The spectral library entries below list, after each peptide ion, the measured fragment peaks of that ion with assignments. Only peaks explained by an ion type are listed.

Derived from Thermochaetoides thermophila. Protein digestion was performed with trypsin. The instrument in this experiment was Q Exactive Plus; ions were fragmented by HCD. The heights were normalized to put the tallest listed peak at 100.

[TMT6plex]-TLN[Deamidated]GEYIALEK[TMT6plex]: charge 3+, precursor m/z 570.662
136.075:46[immonium Y] 157.133:8[IA-CO internal] 185.128:6[IA internal] 187.071:2[GE internal] 215.138:2[LE-CO internal]
230.170:11[intact tag] 243.133:2[LE internal] 309.704:2[y3++] 331.217:2[b1] 376.275:38[y1]
444.301:3[b2] 487.307:6[y2-H2O] 505.317:66[y2] 559.328:12[b3] 616.349:8[b4]
618.401:47[y3] 671.428:2[y4-H2O] 689.438:53[y4] 717.398:9[a5] 745.392:95[b5]
802.523:5[y5] 880.460:14[a6] 890.446:2[b6-H2O] 908.455:100[b6] 993.548:2[a7]
1021.539:13[b7] 1092.575:12[b8]
Posterior probability: 99%

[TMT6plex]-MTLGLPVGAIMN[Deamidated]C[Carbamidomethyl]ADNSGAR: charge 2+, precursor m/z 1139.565
175.118:15[y1] 230.169:38[intact tag] 333.215:11[a1] 361.209:22[b1] 462.256:30[b2]
504.250:42[y5] 547.347:6[a3] 575.339:29[b3] 632.362:80[b4] 717.451:33[a5]
745.447:100[b5] 833.317:7[y8-NH3] 842.499:6[b6] 850.346:93[y8] 941.563:11[b7]
965.369:25[y9] 998.591:6[b8] 1069.625:10[b9] 1096.413:10[y10] 1130.548:6[prec-H2O++]
1337.553:18[y13] 1428.778:14[b12] 1533.672:48[y15]
Posterior probability: 99%